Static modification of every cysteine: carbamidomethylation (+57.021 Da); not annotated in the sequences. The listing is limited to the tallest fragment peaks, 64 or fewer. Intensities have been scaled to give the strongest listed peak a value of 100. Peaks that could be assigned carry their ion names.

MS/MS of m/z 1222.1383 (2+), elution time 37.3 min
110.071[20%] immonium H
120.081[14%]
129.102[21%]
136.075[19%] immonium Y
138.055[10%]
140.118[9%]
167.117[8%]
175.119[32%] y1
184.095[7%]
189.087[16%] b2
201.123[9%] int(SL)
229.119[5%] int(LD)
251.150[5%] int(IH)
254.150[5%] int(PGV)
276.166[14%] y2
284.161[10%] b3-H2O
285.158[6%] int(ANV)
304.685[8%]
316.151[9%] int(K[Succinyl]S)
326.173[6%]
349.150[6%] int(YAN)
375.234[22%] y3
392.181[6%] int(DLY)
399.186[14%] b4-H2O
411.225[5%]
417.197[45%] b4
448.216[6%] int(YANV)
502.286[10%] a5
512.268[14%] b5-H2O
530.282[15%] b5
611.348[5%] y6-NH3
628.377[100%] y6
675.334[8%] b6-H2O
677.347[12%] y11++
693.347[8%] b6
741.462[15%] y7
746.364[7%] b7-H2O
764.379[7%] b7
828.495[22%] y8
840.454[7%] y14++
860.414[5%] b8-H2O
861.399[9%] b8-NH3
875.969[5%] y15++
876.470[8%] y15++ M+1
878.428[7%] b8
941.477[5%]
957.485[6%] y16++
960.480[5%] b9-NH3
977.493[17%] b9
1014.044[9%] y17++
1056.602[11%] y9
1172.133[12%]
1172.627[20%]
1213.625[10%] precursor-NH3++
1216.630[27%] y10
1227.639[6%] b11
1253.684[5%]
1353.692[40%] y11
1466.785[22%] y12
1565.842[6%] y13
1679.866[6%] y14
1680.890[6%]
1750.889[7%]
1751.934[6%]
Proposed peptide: TSLDLYANVIHCK[Succinyl]SLPGVVTR
Match confidence: confident, 99%
Elemental formula: C107H175N29O34S; Error: +1.8 ppm; Bonds covered: 16 of 20; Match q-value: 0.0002; From protein: Isocitrate dehydrogenase [NAD] subunit gamma 1, mitochondrial (Idh3g, P70404); Location: 137-157; Species: Mus musculus; Residues the ladder does not order: T1-S2, L3-D4, P16-V18

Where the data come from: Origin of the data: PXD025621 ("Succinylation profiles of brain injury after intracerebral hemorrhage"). Species sampled: Mus musculus. Experimental condition: strain: C57BL/6; material: brain tissue; treatment: sham (saline injection); time: 3 days after surgery; extract: succinyllysine-enriched peptides. The peptides come from proteins digested with trypsin. Acquisition details: instrument Q Exactive HF, fragmentation HCD.